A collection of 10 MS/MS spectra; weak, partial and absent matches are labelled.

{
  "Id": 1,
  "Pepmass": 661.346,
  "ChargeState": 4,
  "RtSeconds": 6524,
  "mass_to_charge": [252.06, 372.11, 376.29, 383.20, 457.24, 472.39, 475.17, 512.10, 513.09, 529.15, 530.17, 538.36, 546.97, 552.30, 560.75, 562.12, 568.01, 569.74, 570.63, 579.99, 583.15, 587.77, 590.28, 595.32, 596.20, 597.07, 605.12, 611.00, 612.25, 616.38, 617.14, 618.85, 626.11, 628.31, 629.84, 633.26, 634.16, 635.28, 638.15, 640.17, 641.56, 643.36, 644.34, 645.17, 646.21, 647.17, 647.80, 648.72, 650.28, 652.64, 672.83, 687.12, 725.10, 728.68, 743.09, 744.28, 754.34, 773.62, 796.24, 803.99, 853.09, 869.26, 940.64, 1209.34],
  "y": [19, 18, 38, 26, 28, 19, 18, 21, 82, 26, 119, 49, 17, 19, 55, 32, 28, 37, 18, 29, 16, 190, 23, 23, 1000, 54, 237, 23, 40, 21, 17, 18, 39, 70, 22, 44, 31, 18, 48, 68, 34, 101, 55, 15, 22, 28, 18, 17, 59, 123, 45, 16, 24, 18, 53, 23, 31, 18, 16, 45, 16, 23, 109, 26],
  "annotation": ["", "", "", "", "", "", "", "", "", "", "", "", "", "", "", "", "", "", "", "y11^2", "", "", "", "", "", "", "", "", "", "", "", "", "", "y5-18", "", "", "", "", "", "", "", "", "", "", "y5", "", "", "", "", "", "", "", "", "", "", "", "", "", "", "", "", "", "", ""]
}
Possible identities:
1) [TMT6plex]-IFEAYWFLGQAGSSIPSTWPR: 90%

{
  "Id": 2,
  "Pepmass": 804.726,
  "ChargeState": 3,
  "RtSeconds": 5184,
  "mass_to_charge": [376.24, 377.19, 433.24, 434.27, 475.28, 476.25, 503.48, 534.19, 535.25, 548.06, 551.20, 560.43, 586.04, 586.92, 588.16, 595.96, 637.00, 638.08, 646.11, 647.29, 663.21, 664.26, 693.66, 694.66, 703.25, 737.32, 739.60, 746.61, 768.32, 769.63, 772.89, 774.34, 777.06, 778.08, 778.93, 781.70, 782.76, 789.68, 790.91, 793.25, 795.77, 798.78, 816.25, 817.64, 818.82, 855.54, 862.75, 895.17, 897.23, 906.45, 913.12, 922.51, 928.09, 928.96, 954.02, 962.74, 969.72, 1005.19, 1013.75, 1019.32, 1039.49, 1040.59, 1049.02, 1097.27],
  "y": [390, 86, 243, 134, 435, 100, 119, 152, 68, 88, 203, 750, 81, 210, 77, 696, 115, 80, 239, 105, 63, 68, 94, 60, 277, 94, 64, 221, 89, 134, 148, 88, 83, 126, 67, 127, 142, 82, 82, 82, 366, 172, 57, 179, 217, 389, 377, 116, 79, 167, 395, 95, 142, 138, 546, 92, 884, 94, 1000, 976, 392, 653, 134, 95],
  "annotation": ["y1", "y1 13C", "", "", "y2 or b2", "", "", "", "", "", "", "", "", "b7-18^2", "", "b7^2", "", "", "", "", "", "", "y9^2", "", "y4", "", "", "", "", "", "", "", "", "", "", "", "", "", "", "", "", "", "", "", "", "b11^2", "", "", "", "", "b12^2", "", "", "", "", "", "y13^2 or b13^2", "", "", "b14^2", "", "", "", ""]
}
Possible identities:
1) [TMT6plex]-MNC[Carbamidomethyl]YNDYENYIDIVK[TMT6plex]: 90%

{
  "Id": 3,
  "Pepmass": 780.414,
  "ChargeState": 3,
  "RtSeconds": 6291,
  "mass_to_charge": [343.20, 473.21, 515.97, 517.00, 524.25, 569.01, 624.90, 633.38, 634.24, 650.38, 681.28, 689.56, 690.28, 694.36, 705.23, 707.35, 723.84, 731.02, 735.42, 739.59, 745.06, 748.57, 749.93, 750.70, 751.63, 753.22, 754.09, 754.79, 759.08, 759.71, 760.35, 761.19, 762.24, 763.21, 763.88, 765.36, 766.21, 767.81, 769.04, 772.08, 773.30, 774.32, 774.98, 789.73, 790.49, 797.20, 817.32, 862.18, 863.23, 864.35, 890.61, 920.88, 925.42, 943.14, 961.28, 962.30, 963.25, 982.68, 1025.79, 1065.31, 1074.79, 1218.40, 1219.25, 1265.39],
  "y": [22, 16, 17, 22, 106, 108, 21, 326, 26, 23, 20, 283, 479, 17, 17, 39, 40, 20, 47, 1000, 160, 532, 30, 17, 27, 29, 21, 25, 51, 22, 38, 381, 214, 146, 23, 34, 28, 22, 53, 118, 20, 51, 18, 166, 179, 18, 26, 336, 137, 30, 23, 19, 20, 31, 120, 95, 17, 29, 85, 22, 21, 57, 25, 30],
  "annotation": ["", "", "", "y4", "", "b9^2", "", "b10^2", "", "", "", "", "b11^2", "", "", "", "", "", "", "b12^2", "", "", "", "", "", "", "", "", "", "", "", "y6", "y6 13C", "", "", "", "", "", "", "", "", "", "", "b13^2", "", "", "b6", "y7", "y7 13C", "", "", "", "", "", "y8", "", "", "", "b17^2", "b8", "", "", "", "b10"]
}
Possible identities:
1) [TMT6plex]-SIAANMTFAEIVTPFNIDR: 90%

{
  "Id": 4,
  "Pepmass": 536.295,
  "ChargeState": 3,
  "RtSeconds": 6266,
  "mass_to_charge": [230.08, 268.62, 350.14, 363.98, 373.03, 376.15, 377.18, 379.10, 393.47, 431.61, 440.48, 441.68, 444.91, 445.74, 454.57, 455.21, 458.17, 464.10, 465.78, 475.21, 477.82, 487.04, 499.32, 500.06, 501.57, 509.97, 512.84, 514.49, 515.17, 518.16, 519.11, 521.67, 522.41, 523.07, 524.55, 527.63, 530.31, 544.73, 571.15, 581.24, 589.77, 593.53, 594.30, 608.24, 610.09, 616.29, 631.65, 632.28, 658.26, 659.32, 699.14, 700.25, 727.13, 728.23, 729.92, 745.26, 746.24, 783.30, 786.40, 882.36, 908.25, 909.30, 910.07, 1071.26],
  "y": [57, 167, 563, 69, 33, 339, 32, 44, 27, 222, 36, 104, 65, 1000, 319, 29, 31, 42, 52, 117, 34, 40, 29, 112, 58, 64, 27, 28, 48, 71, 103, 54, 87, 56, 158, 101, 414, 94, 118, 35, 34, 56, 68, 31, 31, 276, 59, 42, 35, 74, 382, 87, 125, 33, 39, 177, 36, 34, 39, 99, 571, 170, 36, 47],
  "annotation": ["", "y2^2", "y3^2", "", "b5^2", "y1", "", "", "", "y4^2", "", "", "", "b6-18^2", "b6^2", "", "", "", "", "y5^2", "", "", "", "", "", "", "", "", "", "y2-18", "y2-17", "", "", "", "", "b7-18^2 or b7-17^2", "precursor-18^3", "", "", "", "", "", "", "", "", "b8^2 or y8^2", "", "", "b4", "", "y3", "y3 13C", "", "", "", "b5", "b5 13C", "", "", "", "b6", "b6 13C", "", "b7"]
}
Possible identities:
1) [TMT6plex]-FPALSYYC[Carbamidomethyl]K[TMT6plex]: 99%

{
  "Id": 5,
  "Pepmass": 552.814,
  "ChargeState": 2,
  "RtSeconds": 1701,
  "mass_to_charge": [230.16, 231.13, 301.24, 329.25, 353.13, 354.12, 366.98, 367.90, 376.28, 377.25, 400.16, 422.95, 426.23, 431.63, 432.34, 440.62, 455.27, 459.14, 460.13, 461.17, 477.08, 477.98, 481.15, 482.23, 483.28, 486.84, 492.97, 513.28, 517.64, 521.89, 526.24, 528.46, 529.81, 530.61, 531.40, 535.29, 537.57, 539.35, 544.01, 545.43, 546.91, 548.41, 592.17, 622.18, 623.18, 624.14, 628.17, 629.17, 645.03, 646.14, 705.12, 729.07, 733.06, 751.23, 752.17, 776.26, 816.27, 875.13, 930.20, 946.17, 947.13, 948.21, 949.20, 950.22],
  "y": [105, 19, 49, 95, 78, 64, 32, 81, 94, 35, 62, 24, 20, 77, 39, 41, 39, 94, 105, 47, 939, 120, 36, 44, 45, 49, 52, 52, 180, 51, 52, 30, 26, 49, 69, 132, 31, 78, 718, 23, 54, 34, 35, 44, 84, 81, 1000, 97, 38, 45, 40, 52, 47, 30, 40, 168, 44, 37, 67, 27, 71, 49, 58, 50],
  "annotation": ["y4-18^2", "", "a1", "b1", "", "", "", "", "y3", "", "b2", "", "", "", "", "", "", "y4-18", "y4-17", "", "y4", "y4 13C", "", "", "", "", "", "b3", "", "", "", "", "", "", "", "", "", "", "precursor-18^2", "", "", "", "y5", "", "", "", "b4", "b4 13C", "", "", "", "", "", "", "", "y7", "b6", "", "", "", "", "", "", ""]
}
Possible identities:
1) [TMT6plex]-VALDTSNR: 99%

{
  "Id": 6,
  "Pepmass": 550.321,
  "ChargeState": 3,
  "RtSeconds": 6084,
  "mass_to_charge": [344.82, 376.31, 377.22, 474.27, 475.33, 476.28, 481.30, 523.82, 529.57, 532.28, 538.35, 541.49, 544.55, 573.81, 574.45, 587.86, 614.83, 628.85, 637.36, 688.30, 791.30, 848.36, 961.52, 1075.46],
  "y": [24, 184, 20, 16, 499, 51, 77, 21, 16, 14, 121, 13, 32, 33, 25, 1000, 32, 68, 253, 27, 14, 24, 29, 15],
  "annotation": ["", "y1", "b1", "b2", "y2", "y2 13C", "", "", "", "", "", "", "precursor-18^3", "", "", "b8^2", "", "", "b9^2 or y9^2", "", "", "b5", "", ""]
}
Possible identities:
1) [TMT6plex]-M[Oxidation]PLTC[Carbamidomethyl]LVNVK[TMT6plex]: 55%
2) [TMT6plex]-M[Oxidation]PLTC[Carbamidomethyl]LNVVK[TMT6plex]: 40%

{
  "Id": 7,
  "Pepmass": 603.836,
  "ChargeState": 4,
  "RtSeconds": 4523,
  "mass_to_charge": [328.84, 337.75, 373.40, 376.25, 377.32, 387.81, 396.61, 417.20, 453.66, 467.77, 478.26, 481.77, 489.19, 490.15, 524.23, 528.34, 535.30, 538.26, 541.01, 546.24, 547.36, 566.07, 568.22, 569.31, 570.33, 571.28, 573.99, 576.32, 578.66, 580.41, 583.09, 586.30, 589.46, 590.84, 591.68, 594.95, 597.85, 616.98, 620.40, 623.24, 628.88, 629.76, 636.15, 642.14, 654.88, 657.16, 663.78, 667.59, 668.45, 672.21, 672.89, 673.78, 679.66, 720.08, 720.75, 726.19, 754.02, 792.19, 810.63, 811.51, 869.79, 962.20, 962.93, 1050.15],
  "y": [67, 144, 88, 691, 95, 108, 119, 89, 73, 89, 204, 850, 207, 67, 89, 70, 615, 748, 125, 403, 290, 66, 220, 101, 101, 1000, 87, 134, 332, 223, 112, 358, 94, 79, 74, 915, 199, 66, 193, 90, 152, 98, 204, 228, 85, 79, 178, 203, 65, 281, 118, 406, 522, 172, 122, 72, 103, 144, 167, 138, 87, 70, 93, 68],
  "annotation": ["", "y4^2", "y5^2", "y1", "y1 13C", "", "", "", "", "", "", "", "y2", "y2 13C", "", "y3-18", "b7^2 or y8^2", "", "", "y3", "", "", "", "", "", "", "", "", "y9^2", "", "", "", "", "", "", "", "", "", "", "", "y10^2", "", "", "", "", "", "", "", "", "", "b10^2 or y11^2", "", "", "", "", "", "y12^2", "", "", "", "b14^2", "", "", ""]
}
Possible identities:
1) [TMT6plex]-STC[Carbamidomethyl]TINYSTSLPLAQGIK[TMT6plex]: 99%

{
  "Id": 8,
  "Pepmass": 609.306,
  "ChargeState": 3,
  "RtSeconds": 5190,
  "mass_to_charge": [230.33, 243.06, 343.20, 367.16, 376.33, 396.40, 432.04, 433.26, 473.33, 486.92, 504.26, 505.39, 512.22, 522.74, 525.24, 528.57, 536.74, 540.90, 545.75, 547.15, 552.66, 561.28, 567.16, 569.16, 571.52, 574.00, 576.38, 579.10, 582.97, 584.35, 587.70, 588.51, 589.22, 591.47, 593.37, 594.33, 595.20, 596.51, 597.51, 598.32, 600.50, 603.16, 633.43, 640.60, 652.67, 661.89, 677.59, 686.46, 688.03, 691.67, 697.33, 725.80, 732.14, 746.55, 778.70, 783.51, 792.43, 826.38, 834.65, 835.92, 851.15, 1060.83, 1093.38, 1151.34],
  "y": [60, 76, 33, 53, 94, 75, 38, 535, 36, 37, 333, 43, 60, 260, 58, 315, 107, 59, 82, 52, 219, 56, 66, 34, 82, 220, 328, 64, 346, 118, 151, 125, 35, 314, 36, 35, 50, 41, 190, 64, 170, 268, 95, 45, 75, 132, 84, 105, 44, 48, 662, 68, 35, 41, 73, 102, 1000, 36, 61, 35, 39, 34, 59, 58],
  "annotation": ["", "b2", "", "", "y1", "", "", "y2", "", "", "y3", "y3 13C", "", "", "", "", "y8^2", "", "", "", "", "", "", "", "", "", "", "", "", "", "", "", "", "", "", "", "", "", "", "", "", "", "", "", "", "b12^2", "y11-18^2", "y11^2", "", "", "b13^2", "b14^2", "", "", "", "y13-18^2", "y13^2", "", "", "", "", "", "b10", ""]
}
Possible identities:
1) [Acetyl]-AEPDPSDPLETQAGK[TMT6plex]: 99%

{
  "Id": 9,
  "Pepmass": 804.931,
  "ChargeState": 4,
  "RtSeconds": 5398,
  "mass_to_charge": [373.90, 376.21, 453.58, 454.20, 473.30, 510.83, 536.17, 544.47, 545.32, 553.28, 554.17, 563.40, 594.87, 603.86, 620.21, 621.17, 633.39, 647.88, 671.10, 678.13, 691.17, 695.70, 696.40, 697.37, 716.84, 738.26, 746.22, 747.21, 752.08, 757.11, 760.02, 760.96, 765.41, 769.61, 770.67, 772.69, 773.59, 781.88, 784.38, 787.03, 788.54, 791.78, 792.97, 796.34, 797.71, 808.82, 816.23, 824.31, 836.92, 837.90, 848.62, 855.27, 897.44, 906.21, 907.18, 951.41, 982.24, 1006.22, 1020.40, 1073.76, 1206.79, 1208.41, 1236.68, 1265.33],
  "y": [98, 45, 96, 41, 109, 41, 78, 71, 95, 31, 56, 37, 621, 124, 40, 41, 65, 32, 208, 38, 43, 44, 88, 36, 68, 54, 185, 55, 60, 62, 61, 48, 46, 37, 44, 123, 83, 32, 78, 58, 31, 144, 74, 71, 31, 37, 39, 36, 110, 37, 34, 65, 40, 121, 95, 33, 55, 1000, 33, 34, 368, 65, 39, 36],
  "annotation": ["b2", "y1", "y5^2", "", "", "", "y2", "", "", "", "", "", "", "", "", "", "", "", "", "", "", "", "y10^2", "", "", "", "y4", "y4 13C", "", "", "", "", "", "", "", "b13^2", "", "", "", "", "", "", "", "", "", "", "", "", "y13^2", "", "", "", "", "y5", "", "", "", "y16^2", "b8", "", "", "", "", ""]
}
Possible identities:
1) [TMT6plex]-GSTPTSPYSVPQIAPLPSSTLC[Carbamidomethyl]PIC[Carbamidomethyl]K[TMT6plex]: 90%

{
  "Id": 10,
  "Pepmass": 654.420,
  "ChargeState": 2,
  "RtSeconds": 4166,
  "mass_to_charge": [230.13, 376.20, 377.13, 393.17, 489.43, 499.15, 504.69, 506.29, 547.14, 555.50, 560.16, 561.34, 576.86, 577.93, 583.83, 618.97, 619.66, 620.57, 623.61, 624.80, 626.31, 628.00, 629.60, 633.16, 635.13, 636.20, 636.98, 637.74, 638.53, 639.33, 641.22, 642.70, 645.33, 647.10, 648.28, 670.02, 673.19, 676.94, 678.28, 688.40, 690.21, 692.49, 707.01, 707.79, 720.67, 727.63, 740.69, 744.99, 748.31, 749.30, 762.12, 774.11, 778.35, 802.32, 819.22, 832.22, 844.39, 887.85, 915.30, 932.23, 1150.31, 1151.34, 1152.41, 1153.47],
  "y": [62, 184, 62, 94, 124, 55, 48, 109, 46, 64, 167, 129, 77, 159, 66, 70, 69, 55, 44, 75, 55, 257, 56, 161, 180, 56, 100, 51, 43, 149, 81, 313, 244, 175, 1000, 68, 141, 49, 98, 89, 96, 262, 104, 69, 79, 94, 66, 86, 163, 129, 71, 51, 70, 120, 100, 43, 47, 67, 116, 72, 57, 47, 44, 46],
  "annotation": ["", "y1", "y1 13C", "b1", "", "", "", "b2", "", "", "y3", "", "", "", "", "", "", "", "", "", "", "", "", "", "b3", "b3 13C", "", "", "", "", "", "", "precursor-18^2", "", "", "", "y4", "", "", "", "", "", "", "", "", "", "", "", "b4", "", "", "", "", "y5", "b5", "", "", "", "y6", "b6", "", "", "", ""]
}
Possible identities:
1) [TMT6plex]-YIEIAIK[TMT6plex]: 98%

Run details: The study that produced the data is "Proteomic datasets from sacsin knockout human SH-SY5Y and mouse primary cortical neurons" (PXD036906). The material is from Mus musculus. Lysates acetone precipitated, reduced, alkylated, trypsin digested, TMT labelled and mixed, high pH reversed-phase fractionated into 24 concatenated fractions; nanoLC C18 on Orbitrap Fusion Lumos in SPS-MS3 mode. Peptides were generated by digestion with trypsin. Fragmentation = CID. The fragment scans are low resolution (about ±0.5 m/z).